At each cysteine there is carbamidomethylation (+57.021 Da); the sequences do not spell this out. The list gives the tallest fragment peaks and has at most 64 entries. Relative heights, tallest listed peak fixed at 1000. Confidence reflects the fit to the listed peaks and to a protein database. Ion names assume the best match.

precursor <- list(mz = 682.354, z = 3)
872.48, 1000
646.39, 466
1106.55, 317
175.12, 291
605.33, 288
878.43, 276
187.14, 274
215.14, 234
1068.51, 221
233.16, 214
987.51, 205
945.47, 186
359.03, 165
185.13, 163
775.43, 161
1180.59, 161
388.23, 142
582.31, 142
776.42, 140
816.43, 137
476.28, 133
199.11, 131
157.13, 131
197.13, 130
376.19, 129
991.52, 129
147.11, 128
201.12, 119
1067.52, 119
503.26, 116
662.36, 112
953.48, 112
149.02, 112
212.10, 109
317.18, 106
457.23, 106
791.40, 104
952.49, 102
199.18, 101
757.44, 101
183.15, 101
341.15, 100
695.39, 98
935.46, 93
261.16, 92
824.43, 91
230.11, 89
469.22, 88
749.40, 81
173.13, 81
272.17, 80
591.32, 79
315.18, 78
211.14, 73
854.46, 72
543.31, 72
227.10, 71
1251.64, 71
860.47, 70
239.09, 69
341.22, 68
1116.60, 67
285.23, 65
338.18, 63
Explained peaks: {"872.48": "y8", "646.39": "y6", "175.12": "y1", "605.33": "b5", "987.51": "y9", "945.47": "b8", "775.43": "y7", "816.43": "b7", "476.28": "y4", "376.19": "internal FLD", "341.15": "internal PNE"}
First choice: KTFLDPNEIDPEGLTSLR
Certainty: 0.90
Could also be: n/a
Modifications: none | Chemical formula: C90H145N23O31 | Intensity explained: 33% | Measured neutral mass: 2044.040 Da | Residues the ladder does not order: K1-D5, P6-N7, G13-L14, T15-L17

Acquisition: The biological source of the sample is Schistosoma mansoni. Experimental condition: material: male head; time: adult, 45 days after mouse infection; sex: male. The peptides result from digestion with trypsin.